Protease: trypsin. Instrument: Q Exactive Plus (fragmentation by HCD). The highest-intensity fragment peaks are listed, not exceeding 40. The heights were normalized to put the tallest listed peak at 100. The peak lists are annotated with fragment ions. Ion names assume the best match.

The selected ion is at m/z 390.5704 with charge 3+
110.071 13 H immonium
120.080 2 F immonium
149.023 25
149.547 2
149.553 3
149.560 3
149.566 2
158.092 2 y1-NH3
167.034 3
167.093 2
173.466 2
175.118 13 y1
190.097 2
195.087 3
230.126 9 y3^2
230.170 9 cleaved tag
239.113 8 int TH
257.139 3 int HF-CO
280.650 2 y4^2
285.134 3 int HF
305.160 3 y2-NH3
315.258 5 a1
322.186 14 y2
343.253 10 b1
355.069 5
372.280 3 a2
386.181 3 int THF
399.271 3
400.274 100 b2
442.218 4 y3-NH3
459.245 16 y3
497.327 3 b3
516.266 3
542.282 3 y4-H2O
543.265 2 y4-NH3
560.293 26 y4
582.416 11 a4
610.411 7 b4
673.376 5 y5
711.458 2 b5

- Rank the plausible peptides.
    [+229.1629]-LGPITHFR [almost certain]